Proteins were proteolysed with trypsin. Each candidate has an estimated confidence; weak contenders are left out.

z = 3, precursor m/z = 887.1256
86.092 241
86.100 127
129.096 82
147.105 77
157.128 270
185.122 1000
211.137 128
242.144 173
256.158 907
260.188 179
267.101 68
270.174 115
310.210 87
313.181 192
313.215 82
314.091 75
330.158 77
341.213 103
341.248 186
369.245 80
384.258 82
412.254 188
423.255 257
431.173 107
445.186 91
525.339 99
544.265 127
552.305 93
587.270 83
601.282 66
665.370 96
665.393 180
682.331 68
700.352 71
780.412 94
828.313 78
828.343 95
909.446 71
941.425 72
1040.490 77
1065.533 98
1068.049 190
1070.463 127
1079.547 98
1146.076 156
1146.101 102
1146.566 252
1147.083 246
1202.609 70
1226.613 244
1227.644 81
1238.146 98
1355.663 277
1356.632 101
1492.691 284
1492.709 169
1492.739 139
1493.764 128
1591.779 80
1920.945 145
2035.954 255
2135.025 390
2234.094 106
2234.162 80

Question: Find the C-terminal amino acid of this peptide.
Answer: K (lysine).

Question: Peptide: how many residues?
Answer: 24 residues.

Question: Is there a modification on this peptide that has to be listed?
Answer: Negative.

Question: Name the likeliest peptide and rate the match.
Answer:
1. LAALGVVDSEIVHEFNANDLEYLK (near certain, 99%)

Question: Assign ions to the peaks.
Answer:
b4 369.245
y3 423.255
b6 525.339
y4 552.305
y5 665.393
y6 780.412
y9 1079.547
y20²⁺ 1146.076
y21²⁺ 1202.609
y10 1226.613
y22²⁺ 1238.146
y11 1355.663
y12 1492.709
y13 1591.779
y16 1920.945
y17 2035.954
y18 2135.025
y19 2234.094

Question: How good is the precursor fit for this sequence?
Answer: Against the calculated m/z of 887.1253, the error is +0.3 ppm.

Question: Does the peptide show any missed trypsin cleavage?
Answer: Zero.